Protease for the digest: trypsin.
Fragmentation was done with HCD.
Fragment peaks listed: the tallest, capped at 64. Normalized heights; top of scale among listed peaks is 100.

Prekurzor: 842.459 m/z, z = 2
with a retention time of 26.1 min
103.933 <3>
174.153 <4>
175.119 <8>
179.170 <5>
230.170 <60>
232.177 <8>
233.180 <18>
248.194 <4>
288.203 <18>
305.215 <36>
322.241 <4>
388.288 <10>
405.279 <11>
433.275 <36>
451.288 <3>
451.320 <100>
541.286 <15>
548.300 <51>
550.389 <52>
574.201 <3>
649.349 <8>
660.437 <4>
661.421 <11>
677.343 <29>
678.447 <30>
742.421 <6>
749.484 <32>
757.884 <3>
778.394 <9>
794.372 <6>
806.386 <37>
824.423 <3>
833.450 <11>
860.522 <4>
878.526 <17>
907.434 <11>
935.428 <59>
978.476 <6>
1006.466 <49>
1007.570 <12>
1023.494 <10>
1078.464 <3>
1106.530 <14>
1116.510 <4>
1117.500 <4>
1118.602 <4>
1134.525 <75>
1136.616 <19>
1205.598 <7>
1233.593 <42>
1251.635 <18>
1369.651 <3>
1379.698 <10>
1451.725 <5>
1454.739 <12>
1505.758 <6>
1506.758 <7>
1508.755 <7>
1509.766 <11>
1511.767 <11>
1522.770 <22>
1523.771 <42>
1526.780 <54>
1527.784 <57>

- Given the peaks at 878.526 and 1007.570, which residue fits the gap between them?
  The difference is 129.044, which corresponds to glutamate (E), residue mass 129.043.

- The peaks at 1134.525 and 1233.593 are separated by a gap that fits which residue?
  Between the peaks lies a gap of 99.068, matching valine (V), for which the residue mass is 99.068.

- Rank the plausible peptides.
  [TMTpro]-QDEEEAQVK[TMTpro]
How sure: 99%
Also possible: n/a

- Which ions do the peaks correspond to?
  451.320 [y(1)] | 550.389 [y(2)] | 678.447 [y(3)] | 749.484 [y(4)] | 878.526 [y(5)] | 1007.570 [y(6)] | 1136.616 [y(7)] | 1251.635 [y(8)] | 433.275 [b(1)] | 548.300 [b(2)] | 677.343 [b(3)] | 806.386 [b(4)] | 935.428 [b(5)] | 1006.466 [b(6)] | 1134.525 [b(7)] | 1233.593 [b(8)] | 660.437 [y(3)-H2O] | 661.421 [y(3)-NH3] | 860.522 [y(5)-H2O] | 1118.602 [y(7)-H2O] | 1116.510 [b(7)-H2O] | 1117.500 [b(7)-NH3] | 405.279 [a(1)] | 649.349 [a(3)] | 778.394 [a(4)] | 907.434 [a(5)] | 978.476 [a(6)] | 1106.530 [a(7)] | 1205.598 [a(8)] | 833.450 [parent-H2O++] | 305.215 [tag ion]

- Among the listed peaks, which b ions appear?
  b1, b2, b3, b4, b5, b6, b7 and b8.

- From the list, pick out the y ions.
  y1, y2, y3, y4, y5, y6, y7 and y8.

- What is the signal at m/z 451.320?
  The ion y(1) accounts for m/z 451.320: the last residue (K), charge 1+.